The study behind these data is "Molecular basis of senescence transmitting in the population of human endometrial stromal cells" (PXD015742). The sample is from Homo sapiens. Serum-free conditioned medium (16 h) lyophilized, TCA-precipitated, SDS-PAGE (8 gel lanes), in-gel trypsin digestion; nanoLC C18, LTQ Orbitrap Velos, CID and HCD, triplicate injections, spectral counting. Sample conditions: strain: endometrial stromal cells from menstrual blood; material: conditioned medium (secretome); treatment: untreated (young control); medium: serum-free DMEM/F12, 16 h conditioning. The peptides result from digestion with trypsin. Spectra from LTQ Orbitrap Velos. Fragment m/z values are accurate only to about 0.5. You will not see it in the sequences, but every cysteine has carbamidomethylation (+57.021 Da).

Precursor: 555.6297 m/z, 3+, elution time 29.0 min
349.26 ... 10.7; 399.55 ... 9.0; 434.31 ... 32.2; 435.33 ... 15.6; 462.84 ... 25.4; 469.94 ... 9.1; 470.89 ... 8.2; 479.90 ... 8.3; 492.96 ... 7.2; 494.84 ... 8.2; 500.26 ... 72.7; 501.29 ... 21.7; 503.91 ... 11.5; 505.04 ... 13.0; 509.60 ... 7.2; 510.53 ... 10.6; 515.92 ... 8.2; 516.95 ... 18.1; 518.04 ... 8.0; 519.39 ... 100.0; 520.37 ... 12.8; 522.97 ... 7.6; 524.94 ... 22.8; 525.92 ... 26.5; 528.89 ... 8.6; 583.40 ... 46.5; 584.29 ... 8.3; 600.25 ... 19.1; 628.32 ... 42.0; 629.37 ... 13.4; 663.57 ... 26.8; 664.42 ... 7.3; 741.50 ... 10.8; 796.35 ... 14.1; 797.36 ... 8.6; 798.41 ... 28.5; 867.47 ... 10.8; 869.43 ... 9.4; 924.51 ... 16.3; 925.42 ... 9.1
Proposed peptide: TFNHKLTFVHHQR (highly likely, 90%)
PTMs: none | Molecular formula: C76H113N25O18 | Precursor mass error: -1.4 ppm | Share of listed intensity explained: 47% | Source protein: Zinc finger protein 132 (ZNF132, P52740) | Position in protein: 327-339 | Taxon: Homo sapiens | Measured neutral mass: 1663.867 Da | Order taken from the database: T1-H4, T7-R13
Assignments:
462.84: y7++
500.26: b4+
501.29: b4+ 13C
519.39: y8++
583.40: y9++
628.32: b5+
629.37: b5+ 13C
741.50: b6+
924.51: y7+
925.42: y7+ 13C